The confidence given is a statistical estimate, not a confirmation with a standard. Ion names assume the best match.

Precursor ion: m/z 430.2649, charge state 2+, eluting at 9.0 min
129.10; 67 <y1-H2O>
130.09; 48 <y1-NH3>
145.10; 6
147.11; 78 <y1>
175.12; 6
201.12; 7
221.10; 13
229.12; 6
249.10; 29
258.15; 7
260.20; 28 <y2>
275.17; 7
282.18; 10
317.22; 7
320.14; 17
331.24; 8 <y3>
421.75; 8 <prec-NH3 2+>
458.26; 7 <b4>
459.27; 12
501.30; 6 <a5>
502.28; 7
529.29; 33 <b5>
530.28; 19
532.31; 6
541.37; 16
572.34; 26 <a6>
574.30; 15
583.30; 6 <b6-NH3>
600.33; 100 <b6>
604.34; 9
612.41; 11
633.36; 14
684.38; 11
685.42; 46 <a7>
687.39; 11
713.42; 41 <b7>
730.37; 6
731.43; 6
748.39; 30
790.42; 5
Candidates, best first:
- RVAMAALK | high, 99%
Modified residues: none | Chemical formula: C37H70N12O9S | Error: +5.0 ppm | Explained intensity: 63% | Bonds covered: 4 of 7 | Protein: Hut operon positive regulatory protein (DEACI_2584, A0A8S0W3V9) | Organism: Acididesulfobacillus acetoxydans | Measured neutral mass: 858.515 Da

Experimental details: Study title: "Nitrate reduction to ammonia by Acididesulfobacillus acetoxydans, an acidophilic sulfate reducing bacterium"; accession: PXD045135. This one is from Acididesulfobacillus acetoxydans. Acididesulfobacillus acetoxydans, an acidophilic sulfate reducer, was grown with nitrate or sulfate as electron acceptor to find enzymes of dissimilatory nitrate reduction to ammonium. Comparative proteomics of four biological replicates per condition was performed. Conditions of this sample: strain: DSM 29876; material: cells; medium: anoxic basal medium with glycerol and yeast extract; time: mid-exponential phase; treatment: sulfate as electron acceptor (20 mM sulfate). Peptides were generated by digestion with trypsin. Instrument = Orbitrap Exploris 480; fragmentation = HCD.